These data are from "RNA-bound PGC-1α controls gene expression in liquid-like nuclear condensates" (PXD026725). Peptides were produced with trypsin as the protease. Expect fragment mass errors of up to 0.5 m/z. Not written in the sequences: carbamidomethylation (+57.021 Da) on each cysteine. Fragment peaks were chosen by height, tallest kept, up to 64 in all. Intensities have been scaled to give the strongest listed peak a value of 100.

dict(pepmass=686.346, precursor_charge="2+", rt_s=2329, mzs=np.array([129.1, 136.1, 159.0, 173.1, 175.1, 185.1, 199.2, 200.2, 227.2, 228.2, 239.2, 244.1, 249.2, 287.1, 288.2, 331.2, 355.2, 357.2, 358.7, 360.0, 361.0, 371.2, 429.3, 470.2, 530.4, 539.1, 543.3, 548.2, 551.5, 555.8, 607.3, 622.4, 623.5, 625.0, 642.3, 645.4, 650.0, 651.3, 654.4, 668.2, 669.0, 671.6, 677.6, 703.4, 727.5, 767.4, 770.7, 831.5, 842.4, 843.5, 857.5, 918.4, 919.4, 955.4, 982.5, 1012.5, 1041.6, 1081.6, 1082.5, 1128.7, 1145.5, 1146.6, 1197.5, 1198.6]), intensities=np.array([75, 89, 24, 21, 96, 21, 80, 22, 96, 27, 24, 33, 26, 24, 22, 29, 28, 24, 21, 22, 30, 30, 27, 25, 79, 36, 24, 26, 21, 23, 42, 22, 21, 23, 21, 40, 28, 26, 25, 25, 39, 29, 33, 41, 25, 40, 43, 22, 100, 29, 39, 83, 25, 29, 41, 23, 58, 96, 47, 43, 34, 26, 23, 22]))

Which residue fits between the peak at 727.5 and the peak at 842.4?
The gap amounts to 114.9; the matching residue is aspartate (D) at residue mass 115.0.

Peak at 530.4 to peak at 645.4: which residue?
The residue matching the gap of 115.0 is aspartate (D), residue mass 115.0.

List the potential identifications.
SRSPSPDDILER (0.99)

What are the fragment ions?
ion	m/z
b8	842.4
b2-17	227.2
y1	175.1
y4	530.4
y9	1041.6
y10	1128.7
y5	645.4
y7	857.5
parent-18^2	677.6
b2	244.1
b9	955.4
b8 iso1	843.5
b3	331.2
y7^2	429.3
b7	727.5
y2-17	287.1
b11	1197.5

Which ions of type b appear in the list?
b2, b3, b7, b8, b9 and b11.

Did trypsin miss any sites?
1; cleavage was missed after R2.